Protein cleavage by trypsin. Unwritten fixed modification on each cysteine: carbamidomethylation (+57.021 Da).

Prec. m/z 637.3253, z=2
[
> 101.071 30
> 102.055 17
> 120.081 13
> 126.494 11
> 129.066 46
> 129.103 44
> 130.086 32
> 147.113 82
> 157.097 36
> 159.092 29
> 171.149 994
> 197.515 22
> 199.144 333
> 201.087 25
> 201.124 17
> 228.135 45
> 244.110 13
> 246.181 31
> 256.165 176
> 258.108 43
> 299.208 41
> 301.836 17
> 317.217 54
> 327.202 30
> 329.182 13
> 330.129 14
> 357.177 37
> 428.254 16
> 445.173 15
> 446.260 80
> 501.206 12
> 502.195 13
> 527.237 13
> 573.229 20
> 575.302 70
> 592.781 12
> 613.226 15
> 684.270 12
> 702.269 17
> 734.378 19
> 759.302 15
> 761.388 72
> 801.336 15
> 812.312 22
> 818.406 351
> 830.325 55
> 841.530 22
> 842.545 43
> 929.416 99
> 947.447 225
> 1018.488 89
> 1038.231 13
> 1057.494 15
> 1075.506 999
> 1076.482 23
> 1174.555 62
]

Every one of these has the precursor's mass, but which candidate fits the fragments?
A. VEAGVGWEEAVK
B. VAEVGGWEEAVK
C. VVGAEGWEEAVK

(C)

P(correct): 0.99
Ions assigned: {"101.071": "int GA-CO", "102.055": "imm E", "129.066": "int GA", "129.103": "y1-H2O", "130.086": "y1-NH3", "147.113": "y1", "157.097": "int VG", "159.092": "imm W", "171.149": "a2", "199.144": "b2", "201.087": "int AE", "228.135": "int VGA", "244.110": "int GW", "246.181": "y2", "256.165": "b3", "258.108": "int GAE", "299.208": "y3-H2O", "317.217": "y3", "327.202": "b4", "330.129": "int EEA", "357.177": "int VGAE", "428.254": "y4-H2O", "445.173": "int WEE", "446.260": "y4", "502.195": "int EGWE", "575.302": "y5", "761.388": "y6", "818.406": "y7", "947.447": "y8", "1018.488": "y9", "1057.494": "y10-H2O", "1075.506": "y10", "1174.555": "y11"}